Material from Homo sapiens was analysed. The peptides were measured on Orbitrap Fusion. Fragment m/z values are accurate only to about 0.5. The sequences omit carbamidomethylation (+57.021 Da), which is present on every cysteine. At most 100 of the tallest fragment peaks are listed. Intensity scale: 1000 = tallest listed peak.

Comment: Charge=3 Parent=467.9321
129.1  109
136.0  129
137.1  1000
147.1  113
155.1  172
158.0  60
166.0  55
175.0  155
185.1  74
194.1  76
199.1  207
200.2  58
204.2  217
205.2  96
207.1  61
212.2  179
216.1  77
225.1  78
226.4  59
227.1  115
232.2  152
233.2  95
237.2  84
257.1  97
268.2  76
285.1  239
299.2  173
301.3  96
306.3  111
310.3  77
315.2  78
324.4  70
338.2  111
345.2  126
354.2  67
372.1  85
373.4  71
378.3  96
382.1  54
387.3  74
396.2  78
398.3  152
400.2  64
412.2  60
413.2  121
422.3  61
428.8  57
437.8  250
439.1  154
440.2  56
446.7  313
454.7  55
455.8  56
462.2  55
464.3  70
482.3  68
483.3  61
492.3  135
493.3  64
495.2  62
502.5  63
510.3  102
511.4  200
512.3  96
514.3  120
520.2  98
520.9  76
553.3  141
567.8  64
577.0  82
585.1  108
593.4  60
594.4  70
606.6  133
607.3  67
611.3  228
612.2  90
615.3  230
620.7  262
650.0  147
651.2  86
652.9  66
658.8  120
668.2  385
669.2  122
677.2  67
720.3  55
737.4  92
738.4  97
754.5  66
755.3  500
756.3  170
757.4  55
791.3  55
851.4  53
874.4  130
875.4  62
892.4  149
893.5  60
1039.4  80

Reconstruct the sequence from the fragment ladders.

Precursor m/z = 467.9321, charge = 3+, neutral mass = 1400.774 Da.

In the y series, reading runs from the C-terminus and begins at water plus a proton (19.018):
y 155.1: +136.1 = a gap that this step does not resolve
y 212.2: +57.1 = G
y 299.2: +87.0 = S
y 413.2: +114.0 = N
y 514.3: +101.1 = T
y 611.3: +97.0 = P
y 668.2: +56.9 = G
y 755.3: +87.1 = S
y 892.4: +137.1 = H
y 1039.4: +147.0 = F
What remains between the final y ion and the whole peptide (MH+)? 362.4 = a gap that this step does not resolve

The steps fix {362.4}FHSGPTNSG{136.1}, where a mass stands for residues that they leave open.

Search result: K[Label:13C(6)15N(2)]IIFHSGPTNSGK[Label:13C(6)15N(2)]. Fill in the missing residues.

The gap of 362.4 is K[Label:13C(6)15N(2)]II, calculated 362.277.
The gap of 136.1 is K[Label:13C(6)15N(2)], calculated 136.109.
Calculated mass 1400.775 Da; observed 1400.774 Da.

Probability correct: 0.99
Fragment matches:
y1-H2O: 137.1
y1: 155.1
y2-H2O: 194.1
y4++: 207.1
y2: 212.2
y3: 299.2
y6++: 306.3
b3-H2O: 345.2
y8++: 378.3
y4: 413.2
y9++: 446.7
b4-H2O: 492.3
b9++: 495.2
b4: 510.3
y5: 514.3
y10++: 520.2
y11++: 577.0
y6: 611.3
y6 M+1: 612.2
b12-H2O++: 615.3
y7: 668.2
y7 M+1: 669.2
y8: 755.3
y8 M+1: 756.3
y9-H2O: 874.4
y9: 892.4
y9 M+1: 893.5
y10: 1039.4